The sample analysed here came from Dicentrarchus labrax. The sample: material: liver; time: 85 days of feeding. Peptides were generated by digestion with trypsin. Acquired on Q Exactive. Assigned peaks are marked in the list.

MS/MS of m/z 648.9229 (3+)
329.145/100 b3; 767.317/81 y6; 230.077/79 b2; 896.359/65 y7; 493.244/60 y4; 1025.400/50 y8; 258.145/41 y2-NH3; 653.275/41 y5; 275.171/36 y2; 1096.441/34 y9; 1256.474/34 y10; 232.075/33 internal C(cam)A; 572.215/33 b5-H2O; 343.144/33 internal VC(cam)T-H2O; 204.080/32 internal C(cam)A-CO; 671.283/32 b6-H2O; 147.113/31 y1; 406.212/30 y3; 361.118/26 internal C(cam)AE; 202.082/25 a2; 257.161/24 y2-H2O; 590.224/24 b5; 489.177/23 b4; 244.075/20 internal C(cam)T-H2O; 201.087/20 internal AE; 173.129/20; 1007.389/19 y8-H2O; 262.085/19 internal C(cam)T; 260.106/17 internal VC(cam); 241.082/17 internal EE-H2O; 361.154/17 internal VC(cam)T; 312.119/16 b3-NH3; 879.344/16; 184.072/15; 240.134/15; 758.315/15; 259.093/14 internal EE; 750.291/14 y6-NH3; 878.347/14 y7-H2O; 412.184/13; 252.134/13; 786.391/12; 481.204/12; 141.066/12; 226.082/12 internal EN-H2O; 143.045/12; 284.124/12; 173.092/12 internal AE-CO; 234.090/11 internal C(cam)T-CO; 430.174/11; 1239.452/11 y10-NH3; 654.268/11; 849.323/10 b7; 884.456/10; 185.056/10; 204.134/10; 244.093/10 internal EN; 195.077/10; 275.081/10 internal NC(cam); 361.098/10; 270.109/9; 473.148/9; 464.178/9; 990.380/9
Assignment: NDVC(cam)TVC(cam)AEENC(cam)SMQK
Probability: 0.99
Calculated mass: 1943.7482 Da; Intensity explained: 82%; Cleavages seen: 14 of 15; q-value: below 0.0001; Neutral mass: 1943.747 Da